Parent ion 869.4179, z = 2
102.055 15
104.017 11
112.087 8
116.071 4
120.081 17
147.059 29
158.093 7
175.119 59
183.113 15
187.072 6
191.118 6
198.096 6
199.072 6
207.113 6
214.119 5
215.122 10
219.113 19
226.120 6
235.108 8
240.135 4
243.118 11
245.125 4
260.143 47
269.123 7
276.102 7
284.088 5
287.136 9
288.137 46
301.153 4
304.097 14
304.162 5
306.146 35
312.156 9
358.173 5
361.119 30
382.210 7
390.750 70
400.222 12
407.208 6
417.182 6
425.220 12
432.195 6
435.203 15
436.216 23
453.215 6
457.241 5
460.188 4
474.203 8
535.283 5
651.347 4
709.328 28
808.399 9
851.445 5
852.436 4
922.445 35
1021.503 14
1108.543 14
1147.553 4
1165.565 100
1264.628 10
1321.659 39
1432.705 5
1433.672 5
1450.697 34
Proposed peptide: LC(pam)EGVGSVNVC(pam)VSSSR
Certainty: 99%
Modified residues: propionamide on C2 and propionamide on C11
Chemical formula: C69H120N22O26S2
Error: +1.5 ppm
Explained intensity: 62%
Bonds covered: 12 of 15
Neutral mass: 1736.821 Da
Fragment assignments: 102.055 (immonium E) | 112.087 (immonium R-NH3) | 158.093 (y1-NH3) | 175.119 (y1) | 187.072 (int. EG) | 214.119 (int. VN) | 245.125 (y2-NH3) | 260.143 (a2) | 276.102 (int. C(pam)E-CO) | 288.137 (b2) | 301.153 (int. SVN) | 304.097 (int. C(pam)E) | 358.173 (int. GSVN) | 361.119 (int. C(pam)EG) | 400.222 (int. SVNV) | 417.182 (b3) | 436.216 (y4) | 453.215 (y8-NH3^2) | 460.188 (int. C(pam)EGV) | 474.203 (b4) | 535.283 (y5) | 709.328 (y6) | 808.399 (y7) | 922.445 (y8) | 1021.503 (y9) | 1108.543 (y10) | 1147.553 (y11-H2O) | 1165.565 (y11) | 1264.628 (y12) | 1321.659 (y13) | 1433.672 (y14-NH3) | 1450.697 (y14)

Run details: The origin of the sample is Mus musculus. Experimental condition: material: brain myelin; mixed conditions: wild type and FA2H knockout at 6, 13 and 17 months. Proteins were cut into peptides with trypsin. What were the spectra measured on? LTQ Orbitrap Velos. Multiply charged fragments may be listed at their singly charged m/z, since the data were charge-deconvoluted.